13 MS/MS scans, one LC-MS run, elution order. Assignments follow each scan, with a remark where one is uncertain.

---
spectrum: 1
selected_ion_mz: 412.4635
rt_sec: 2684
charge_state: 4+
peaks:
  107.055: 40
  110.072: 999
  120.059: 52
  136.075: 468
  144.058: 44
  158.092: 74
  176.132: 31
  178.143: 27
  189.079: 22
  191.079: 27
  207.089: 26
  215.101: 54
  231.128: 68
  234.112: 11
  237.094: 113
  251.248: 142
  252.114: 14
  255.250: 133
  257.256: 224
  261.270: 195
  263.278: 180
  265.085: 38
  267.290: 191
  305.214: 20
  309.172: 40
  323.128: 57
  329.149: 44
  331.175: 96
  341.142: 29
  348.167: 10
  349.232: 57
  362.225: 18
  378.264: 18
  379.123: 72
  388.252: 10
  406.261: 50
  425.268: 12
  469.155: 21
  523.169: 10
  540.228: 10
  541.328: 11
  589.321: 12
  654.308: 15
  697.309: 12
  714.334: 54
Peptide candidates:
1. [TMTpro]-TYINHC[Carbamidomethyl]ELHR | 0.90
Fragment annotation: Imm-H 110.072, Imm-Y 136.075, y1-NH3+ 158.092, y5+ 714.334, b1+ 406.261, whole tag 305.214, a1+ 378.264, y5-NH3+ 697.309, y3+ 425.268, a2+ 541.328

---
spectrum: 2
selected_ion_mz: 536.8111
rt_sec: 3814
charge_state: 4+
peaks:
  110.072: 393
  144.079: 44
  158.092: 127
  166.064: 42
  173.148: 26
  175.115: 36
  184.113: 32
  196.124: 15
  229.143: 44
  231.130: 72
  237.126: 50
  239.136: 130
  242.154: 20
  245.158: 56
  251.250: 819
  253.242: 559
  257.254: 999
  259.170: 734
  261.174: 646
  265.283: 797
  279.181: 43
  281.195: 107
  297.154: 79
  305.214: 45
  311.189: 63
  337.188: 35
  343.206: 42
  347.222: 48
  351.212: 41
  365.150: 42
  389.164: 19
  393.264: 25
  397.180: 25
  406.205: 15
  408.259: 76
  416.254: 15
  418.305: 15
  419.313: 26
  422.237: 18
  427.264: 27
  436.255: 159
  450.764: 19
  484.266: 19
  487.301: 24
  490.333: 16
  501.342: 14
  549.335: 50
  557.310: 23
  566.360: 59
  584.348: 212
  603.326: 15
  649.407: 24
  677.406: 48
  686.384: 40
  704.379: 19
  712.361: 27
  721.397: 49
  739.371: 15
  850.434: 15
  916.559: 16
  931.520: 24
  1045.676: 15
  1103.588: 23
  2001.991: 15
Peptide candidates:
1. [TMTpro]-MLQQEGK[TMTpro]HPAQLR | 0.99
Fragment annotation: Imm-H 110.072, y5+ 584.348, b1+ 436.255, y1-NH3+ 158.092, a1+ 408.259, b2+ 549.335, y6+ 721.397, b3+ 677.406, whole tag 305.214, y1+ 175.115, y4+ 487.301, a3+ 649.407, y6-NH3+ 704.379, y3+ 416.254

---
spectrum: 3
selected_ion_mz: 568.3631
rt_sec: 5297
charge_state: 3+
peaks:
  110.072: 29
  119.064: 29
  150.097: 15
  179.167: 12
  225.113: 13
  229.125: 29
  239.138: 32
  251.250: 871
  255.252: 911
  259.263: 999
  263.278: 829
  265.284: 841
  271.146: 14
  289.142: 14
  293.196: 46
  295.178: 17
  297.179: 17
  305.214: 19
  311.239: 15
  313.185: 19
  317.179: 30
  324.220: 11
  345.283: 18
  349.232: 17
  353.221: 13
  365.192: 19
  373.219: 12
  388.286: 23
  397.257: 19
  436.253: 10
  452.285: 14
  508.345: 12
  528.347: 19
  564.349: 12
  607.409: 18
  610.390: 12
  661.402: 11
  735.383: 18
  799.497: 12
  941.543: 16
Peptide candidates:
1. [TMTpro]-MK[TMTpro]LDVGK[TMTpro] | 0.90
Fragment annotation: whole tag 305.214, y3+ 607.409, y2+ 508.345, b1+ 436.253

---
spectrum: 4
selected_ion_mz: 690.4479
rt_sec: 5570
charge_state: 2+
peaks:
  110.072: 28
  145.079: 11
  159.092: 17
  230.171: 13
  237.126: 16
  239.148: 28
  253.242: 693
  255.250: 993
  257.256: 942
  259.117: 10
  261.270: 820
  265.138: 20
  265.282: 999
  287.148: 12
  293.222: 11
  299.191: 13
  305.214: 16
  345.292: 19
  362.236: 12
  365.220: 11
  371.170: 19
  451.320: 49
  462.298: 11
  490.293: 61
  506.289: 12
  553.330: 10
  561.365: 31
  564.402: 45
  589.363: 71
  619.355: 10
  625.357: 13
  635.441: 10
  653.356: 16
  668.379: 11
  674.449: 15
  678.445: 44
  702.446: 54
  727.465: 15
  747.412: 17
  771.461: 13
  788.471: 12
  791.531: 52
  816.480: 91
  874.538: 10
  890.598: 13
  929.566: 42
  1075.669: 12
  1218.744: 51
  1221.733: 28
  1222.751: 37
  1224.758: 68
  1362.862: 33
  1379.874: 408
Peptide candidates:
1. [TMTpro]-GQVLNLK[TMTpro] | 0.90
Fragment annotation: b5+ 816.480, b3+ 589.363, b2+ 490.293, b4+ 702.446, y4+ 791.531, y1+ 451.320, y2+ 564.402, y3+ 678.445, b6+ 929.566, a3+ 561.365, whole tag 305.214, a4+ 674.449, y5+ 890.598, b1+ 362.236, a2+ 462.298

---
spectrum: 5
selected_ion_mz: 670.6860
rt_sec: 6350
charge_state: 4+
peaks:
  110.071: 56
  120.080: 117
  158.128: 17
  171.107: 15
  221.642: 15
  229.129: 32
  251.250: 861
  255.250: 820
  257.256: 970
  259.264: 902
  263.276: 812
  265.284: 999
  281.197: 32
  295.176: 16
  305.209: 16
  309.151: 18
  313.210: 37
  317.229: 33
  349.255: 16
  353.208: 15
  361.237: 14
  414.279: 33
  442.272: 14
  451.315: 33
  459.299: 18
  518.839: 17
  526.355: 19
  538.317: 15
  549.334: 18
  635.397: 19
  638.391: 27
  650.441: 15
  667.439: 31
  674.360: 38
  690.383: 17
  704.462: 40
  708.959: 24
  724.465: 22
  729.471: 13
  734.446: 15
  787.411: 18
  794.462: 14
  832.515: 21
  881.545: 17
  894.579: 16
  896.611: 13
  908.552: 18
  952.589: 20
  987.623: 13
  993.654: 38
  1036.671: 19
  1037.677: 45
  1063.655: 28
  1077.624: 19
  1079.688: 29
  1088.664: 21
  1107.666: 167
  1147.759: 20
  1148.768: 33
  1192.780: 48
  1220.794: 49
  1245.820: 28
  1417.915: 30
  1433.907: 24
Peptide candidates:
1. [TMTpro]-GK[TMTpro]LEAIITPPPAK[TMTpro]K[TMTpro] | 0.90
Fragment annotation: b6+ 1220.794, y1+ 451.315, y5+ 1148.768, b7++ 667.439, b8-NH3+ 1417.915, y6+ 1245.820, b8-H2O++ 708.959, b4+ 1036.671, y4++ 526.355, b4++ 518.839

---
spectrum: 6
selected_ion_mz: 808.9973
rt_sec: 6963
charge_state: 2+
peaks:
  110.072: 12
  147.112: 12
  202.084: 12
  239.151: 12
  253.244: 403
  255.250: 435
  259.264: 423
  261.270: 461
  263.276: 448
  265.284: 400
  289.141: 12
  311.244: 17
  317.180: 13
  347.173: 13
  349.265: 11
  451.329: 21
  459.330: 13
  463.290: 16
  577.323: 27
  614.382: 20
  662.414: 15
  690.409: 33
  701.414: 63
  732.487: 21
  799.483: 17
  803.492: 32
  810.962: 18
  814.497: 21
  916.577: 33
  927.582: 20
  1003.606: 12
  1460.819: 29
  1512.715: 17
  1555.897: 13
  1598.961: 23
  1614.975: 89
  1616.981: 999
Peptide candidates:
1. [TMTpro]-ASNLLLSYK[TMTpro] | 0.90
Fragment annotation: precursor+ 1616.981, y3+ 701.414, b6+ 916.577, b4+ 690.409, b5+ 803.492, b3+ 577.323, y4+ 814.497, y2+ 614.382, y5+ 927.582, a4+ 662.414, b7+ 1003.606

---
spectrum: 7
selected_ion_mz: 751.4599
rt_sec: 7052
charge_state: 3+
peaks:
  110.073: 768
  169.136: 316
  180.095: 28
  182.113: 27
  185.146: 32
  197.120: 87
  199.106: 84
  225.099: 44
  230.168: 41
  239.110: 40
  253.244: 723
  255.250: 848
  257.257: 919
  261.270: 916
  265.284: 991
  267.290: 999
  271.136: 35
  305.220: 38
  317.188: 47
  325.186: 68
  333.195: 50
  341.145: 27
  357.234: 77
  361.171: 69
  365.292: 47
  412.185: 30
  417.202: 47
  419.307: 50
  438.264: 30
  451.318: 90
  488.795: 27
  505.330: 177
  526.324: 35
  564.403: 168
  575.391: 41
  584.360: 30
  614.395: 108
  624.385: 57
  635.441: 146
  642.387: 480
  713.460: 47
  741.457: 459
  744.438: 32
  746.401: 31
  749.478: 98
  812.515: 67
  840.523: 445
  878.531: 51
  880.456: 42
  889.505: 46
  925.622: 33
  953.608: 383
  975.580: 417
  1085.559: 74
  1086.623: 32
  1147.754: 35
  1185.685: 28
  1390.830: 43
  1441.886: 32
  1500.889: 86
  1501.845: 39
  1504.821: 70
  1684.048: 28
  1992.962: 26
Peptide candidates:
1. [TMTpro]-ISHVVLPVQPENALK[TMTpro] | 0.99
Fragment annotation: Imm-H 110.073, b3+ 642.387, b4+ 741.457, b5+ 840.523, y6+ 975.580, b6+ 953.608, b2+ 505.330, y2+ 564.403, y3+ 635.441, a3+ 614.395, y4+ 749.478, y1+ 451.318, internal-PVQ 325.186, b3-H2O+ 624.385, y5+ 878.531, a4+ 713.460, y7-NH3+ 1086.623, internal-PENA 412.185, y8-NH3+ 1185.685, internal-PEN 341.145

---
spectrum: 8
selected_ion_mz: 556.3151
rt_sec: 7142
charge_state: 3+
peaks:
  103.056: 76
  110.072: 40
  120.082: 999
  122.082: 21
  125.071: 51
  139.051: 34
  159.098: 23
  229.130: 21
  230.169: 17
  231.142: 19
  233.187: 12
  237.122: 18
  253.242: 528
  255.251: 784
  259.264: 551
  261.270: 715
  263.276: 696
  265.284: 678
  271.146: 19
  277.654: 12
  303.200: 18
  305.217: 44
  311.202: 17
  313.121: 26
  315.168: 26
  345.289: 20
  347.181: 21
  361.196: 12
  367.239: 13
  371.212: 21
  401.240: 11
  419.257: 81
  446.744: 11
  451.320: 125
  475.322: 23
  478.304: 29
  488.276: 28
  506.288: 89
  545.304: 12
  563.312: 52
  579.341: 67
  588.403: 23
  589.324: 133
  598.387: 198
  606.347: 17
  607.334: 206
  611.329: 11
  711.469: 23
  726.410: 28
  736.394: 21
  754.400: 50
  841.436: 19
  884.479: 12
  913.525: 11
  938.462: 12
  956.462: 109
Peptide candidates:
1. [TMTpro]-NSTFSDIFK[TMTpro] | 0.99
Fragment annotation: Imm-F 120.082, b3+ 607.334, y2+ 598.387, b3-H2O+ 589.324, y1+ 451.320, b6+ 956.462, b2+ 506.288, b1+ 419.257, a3+ 579.341, b4+ 754.400, a4+ 726.410, b2-H2O+ 488.276, y3+ 711.469, b4-H2O+ 736.394, b5+ 841.436, b6-H2O+ 938.462, y5+ 913.525

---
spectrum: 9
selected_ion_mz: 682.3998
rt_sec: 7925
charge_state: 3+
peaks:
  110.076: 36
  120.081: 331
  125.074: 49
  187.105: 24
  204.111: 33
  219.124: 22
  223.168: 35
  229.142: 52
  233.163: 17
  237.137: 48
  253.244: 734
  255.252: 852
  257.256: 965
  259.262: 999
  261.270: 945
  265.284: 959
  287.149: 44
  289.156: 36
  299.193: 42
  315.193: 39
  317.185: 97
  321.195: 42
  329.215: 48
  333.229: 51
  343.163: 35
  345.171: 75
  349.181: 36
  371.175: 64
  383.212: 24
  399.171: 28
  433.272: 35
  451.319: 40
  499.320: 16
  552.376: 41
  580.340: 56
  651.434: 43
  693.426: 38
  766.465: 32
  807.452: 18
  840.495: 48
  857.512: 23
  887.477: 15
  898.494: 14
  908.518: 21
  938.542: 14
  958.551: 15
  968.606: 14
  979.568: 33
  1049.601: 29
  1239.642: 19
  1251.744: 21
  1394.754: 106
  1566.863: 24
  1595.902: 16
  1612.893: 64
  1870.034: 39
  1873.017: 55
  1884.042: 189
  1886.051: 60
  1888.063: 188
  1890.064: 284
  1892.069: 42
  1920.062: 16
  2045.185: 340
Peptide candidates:
1. [TMTpro]-QFLFRPWDVTK[TMTpro] | 0.90
Fragment annotation: precursor+ 2045.185, Imm-F 120.081, b8+ 1394.754, y10+ 1612.893, b2+ 580.340, b4+ 840.495, y3+ 651.434, y2+ 552.376, y1+ 451.319, b3+ 693.426, b1+ 433.272, b5-NH3+ 979.568, y4+ 766.465, y6+ 1049.601, y10-NH3+ 1595.902

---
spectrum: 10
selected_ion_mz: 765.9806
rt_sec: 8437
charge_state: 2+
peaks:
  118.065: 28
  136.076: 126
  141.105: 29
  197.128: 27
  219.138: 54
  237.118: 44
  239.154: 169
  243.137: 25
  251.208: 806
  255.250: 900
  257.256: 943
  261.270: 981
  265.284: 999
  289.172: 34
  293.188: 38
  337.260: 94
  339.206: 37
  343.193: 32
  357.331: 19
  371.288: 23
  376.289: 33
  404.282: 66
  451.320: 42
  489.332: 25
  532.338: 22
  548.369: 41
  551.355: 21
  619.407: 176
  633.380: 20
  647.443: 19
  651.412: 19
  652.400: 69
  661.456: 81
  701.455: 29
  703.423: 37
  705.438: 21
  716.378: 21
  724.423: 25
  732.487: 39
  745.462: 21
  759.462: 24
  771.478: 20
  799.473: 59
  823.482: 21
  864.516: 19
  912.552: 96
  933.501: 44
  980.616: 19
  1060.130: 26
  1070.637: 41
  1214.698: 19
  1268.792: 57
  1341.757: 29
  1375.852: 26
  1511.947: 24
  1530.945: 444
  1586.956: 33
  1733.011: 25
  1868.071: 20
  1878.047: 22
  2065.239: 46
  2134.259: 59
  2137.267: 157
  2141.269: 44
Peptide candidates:
1. [TMTpro]-VFTFLPAK[TMTpro] | 0.90
Fragment annotation: precursor+ 1530.945, y3+ 619.407, b5+ 912.552, b3+ 652.400, b1+ 404.282, b4+ 799.473, y1+ 451.320, y4+ 732.487, a1+ 376.289, b2+ 551.355, a4+ 771.478, y6+ 980.616

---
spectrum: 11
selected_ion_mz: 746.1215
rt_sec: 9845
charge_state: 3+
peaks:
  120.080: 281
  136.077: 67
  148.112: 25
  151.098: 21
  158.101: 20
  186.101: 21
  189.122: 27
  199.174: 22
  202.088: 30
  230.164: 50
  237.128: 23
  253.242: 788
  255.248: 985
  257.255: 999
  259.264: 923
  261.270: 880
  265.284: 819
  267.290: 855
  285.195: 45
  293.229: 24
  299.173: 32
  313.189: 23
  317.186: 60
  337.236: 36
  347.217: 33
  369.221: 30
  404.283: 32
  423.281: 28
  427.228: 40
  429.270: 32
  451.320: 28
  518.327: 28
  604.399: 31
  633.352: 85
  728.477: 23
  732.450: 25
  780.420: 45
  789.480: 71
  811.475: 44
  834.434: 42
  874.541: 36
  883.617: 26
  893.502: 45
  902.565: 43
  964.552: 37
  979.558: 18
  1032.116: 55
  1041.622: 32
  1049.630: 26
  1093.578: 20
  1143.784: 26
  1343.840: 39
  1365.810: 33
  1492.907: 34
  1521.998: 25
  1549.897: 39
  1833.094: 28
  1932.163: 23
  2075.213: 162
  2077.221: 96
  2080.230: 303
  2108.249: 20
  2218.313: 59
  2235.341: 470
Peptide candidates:
1. [TMTpro]-VNDFLAEIFK[TMTpro]K[TMTpro] | 0.90
Fragment annotation: Imm-F 120.080, b3+ 633.352, b5+ 893.502, b4+ 780.420, y6+ 1343.840, b6+ 964.552, b1+ 404.283, y1+ 451.320, y10+ 1833.094, b2+ 518.327, y2+ 883.617, y4+ 1143.784, b7+ 1093.578

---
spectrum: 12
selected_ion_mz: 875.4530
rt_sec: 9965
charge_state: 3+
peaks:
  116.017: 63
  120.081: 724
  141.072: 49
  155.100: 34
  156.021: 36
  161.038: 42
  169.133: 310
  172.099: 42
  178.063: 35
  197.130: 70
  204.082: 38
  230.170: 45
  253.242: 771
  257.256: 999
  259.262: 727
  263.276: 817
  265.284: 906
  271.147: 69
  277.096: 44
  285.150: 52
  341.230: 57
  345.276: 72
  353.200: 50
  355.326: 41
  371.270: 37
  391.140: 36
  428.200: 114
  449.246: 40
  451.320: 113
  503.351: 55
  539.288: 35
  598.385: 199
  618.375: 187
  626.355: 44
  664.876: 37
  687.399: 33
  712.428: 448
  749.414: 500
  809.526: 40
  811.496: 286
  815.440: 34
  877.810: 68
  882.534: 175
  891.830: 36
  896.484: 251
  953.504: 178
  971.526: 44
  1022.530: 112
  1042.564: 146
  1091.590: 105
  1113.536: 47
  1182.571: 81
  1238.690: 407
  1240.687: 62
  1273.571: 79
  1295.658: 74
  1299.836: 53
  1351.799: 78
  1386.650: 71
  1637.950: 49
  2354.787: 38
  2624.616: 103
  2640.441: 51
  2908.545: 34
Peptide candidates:
1. [TMTpro]-VVDMFGC[Carbamidomethyl]C[Carbamidomethyl]LPVC[Carbamidomethyl]AVNFK[TMTpro] | 0.99
Fragment annotation: Imm-F 120.081, b4+ 749.414, y3+ 712.428, y8+ 1238.690, y4+ 811.496, b5+ 896.484, y2+ 598.385, b3+ 618.375, b6+ 953.504, y5+ 882.534, y6+ 1042.564, y1+ 451.320, b8+ 1273.571, b9+ 1386.650, b2+ 503.351, b7+ 1113.536

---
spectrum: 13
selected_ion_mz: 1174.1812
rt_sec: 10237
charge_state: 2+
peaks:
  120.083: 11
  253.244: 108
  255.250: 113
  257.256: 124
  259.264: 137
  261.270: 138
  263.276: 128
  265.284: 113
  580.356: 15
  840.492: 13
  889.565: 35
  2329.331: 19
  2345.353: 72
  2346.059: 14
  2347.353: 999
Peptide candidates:
1. [TMTpro]-FQFLYDVQLPIVEK[TMTpro] | 0.60
2. anything else | 0.40
Fragment annotation: precursor+ 2347.353, y5+ 889.565, y2+ 580.356, b4+ 840.492, Imm-F 120.083

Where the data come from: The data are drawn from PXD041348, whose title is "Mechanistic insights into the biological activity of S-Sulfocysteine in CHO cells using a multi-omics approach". The sample comes from Cricetulus griseus. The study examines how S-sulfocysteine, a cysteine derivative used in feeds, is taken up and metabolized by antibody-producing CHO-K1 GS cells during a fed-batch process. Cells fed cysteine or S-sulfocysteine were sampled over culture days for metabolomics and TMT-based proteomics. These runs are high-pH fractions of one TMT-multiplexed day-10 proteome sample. Sample details: run type: fraction series; strain: CHO-K1 GS; material: cells; extract: tryptic peptides, high pH reversed-phase fraction; fraction: fraction 4. Proteins were digested with trypsin. Mass spectrometer used: timsTOF Pro.